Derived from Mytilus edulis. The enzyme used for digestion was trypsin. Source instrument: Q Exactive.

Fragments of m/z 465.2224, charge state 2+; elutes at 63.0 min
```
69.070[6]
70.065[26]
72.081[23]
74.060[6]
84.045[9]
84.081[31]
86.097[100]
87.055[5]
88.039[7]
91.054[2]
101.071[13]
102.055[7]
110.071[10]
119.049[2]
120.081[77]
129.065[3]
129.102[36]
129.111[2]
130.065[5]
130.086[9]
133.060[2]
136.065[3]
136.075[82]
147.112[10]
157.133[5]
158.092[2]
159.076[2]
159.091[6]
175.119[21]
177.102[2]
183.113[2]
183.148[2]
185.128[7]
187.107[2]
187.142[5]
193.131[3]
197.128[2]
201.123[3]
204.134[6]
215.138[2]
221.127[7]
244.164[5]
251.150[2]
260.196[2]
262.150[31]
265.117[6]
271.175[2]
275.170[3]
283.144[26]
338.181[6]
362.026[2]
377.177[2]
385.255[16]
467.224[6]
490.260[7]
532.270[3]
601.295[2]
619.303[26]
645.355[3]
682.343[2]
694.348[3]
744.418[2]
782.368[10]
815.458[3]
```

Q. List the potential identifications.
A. FYELDSR
Confidence in the match: firm, 99%

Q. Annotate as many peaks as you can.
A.
- y1, 175.119
- y2, 262.150
- y3, 377.177
- y4, 490.260
- y5, 619.303
- y6, 782.368
- y1-NH3, 158.092
- y5-H2O, 601.295
- a2, 283.144
- imm E-H2O, 84.045
- imm L/I, 86.097
- imm D, 88.039
- imm E, 102.055
- imm F, 120.081
- imm Y, 136.075

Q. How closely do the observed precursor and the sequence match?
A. The error is +1.3 ppm, given a calculated m/z of 465.2218.